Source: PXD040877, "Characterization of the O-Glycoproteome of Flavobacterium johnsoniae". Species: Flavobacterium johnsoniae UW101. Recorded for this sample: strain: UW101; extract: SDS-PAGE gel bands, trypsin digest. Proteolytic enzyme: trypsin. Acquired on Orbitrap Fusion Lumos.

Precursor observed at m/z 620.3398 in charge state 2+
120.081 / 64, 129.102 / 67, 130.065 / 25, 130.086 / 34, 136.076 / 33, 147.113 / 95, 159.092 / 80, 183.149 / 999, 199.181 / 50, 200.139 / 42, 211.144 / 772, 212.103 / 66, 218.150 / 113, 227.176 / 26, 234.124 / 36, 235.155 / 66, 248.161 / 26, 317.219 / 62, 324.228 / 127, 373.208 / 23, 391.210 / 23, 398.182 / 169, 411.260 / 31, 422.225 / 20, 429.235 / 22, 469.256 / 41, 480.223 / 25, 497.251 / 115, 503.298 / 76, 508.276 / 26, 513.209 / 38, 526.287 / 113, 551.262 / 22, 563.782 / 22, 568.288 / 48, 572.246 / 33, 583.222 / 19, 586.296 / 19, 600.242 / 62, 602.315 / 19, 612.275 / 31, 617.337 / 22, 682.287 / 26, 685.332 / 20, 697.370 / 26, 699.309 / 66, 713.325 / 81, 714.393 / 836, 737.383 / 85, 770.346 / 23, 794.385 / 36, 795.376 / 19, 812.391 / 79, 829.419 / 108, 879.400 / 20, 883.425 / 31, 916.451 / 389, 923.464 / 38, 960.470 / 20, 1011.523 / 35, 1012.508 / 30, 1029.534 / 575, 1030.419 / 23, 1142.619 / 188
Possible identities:
  PLLSDPNWVAK | 0.99
Modified residues: none; Chemical formula: C58H90N14O16; Calculated monoisotopic mass: 1238.6659 Da; Error: -0.7 ppm; Bond coverage: 10 of 10; Protein: Predicted NADH:flavin oxidoreductase/NADH oxidase (Fjoh_3385, A5FEG6); Position in protein: 335-345; Observed mass: 1238.665 Da; Residues whose order the peaks leave open: none
Marked peaks:
y1 147.113
y2 218.150
y3 317.219
y4 503.298
y5 617.337
y6 714.393
y7 829.419
y8 916.451
y9 1029.534
y10 1142.619
b2 211.144
b3 324.228
b4 411.260
b5 526.287
b7 737.383
b8 923.464
y1-H2O 129.102
y1-NH3 130.086
y2-H2O 200.139
y6-NH3 697.370
y7-NH3 812.391
y9-H2O 1011.523
y9-NH3 1012.508
b5-H2O 508.276
a2 183.149
int(LL-CO) 199.181
int(PN) 212.103
int(LL) 227.176
int(PNW) 398.182
int(LLSD) 429.235
int(PNWV) 497.251
int(DPNW) 513.209
int(PNWVA) 568.288
imm(W) 159.092